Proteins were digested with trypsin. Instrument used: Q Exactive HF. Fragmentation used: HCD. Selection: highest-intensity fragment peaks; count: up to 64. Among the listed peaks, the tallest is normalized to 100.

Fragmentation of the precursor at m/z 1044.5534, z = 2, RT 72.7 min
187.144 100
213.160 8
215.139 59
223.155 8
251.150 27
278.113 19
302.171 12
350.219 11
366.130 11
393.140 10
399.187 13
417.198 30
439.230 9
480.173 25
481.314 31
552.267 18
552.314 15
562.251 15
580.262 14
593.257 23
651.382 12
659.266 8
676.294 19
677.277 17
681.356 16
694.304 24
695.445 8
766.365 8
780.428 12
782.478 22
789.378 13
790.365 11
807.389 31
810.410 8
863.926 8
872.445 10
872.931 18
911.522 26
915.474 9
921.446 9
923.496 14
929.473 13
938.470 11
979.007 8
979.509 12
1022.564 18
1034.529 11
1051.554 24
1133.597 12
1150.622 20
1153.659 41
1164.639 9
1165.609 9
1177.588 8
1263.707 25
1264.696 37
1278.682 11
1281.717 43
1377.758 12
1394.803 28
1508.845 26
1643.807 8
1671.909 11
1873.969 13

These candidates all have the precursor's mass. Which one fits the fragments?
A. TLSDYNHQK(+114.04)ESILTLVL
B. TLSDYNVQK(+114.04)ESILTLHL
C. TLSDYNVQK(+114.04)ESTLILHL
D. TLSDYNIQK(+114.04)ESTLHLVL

Which one? D, TLSDYNIQK(+114.04)ESTLHLVL. Number of matched b and y ions: 13 for A, 11 for B, 11 for C and 20 for D.

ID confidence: high, 99%
Peak labels:
| m/z | ion |
|---|---|
| 187.14 | a2 |
| 213.16 | y2-H2O |
| 215.14 | b2 |
| 223.16 | int LH-CO |
| 251.15 | int LH |
| 278.11 | int YN |
| 302.17 | b3 |
| 350.22 | int HLV |
| 366.13 | int SDY |
| 393.14 | int DYN |
| 399.19 | b4-H2O |
| 417.20 | b4 |
| 439.23 | int STLH |
| 480.17 | int SDYN |
| 481.31 | y4 |
| 552.27 | a5 |
| 562.25 | b5-H2O |
| 580.26 | b5 |
| 676.29 | b6-H2O |
| 677.28 | b6-NH3 |
| 694.30 | b6 |
| 695.45 | y6 |
| 782.48 | y7 |
| 789.38 | b7-H2O |
| 790.37 | b7-NH3 |
| 807.39 | b7 |
| 863.93 | b14-H2O^2 |
| 872.93 | b14^2 |
| 911.52 | y8 |
| 929.47 | b15^2 |
| 979.01 | b16^2 |
| 979.51 | b16^2+i |
| 1153.66 | y9 |
| 1177.59 | b9 |
| 1263.71 | y10-H2O |
| 1264.70 | y10-NH3 |
| 1281.72 | y10 |
| 1394.80 | y11 |
| 1508.85 | y12 |
| 1671.91 | y13 |
| 1873.97 | y15 |